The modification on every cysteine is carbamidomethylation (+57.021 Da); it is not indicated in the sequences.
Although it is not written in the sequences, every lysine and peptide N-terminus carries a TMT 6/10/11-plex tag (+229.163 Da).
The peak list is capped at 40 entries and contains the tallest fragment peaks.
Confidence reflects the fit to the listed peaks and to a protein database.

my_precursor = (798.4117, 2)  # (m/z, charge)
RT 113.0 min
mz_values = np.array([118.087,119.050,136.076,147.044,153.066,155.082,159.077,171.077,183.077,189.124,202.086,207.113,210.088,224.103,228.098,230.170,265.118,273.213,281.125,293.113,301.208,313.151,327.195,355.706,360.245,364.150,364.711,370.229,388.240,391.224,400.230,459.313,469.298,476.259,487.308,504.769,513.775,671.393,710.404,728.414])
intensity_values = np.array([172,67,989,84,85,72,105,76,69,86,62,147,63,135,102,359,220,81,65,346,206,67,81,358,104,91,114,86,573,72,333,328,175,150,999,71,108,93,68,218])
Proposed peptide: ASVPSGASTGAYEAV, probability 99%
Chemical formula: C66[13C]4H111N16[15N]O25
Theoretical neutral mass: 1594.8042 Da
Precursor error: +2.9 ppm
Bond coverage: 7 of 14
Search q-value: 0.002
Specificity: one end was not made by the enzyme
Assignments: 118.09 = y1, 136.08 = Y immonium, 159.08 = internal AS, 189.12 = y2, 230.17 = whole tag, 265.12 = internal YE-CO, 273.21 = a1, 293.11 = internal YE, 301.21 = b1, 313.15 = internal PSGA, 360.25 = a2, 364.15 = internal AYE, 370.23 = b2-H2O, 388.24 = b2, 459.31 = a3, 469.30 = b3-H2O, 487.31 = b3, 671.39 = b5, 710.40 = b6-H2O, 728.41 = b6

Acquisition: This sample is of Emiliania huxleyi origin. Digested with trypsin. Spectra were acquired by HCD fragmentation; the instrument was Q Exactive HF.